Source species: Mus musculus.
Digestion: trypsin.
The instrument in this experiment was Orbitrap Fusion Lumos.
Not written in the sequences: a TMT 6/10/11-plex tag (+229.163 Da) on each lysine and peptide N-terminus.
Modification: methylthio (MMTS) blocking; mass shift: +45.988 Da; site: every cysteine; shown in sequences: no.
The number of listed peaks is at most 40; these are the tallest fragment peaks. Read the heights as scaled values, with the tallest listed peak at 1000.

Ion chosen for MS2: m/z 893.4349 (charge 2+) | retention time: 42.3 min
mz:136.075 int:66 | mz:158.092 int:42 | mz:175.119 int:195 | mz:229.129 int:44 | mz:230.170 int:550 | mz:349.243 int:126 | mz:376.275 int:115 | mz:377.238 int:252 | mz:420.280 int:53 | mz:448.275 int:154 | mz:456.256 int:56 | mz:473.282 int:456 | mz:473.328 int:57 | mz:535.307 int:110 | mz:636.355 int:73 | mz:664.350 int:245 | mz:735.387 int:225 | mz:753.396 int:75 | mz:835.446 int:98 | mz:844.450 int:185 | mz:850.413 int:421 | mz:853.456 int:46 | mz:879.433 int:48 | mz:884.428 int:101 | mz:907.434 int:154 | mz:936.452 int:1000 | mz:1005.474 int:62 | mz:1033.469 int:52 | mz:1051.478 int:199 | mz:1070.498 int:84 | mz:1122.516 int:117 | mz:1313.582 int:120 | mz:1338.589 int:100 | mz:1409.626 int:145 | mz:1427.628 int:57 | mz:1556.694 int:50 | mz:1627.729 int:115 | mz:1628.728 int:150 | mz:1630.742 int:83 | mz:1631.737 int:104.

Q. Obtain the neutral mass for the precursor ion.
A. 1784.855 Da. Working: subtract the proton mass 1.00728 from the m/z, then multiply by 2.

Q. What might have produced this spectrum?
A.
1. FASEAN[Deamidated]GYQDNIAR (almost certain)

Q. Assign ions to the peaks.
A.
m/z 136.075: immonium Y
m/z 158.092: y1-NH3
m/z 175.119: y1
m/z 229.129: y2-NH3
m/z 230.170: whole tag
m/z 349.243: a1
m/z 377.238: b1
m/z 420.280: a2
m/z 448.275: b2
m/z 456.256: y4-NH3
m/z 473.282: y4
m/z 535.307: b3
m/z 636.355: a4
m/z 664.350: b4
m/z 735.387: b5
m/z 850.413: b6
m/z 879.433: y7
m/z 884.428: precursor-H2O²⁺
m/z 907.434: b7
m/z 936.452: y8
m/z 1033.469: y9-H2O
m/z 1051.478: y9
m/z 1070.498: b8
m/z 1122.516: y10
m/z 1313.582: b10
m/z 1338.589: y12
m/z 1409.626: y13
m/z 1427.628: b11

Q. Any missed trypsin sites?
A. No.

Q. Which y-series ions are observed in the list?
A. y1, y4, y7, y8, y9, y10, y12 and y13.

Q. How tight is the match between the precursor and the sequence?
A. Theoretical m/z = 893.4339, thus error = +1.1 ppm.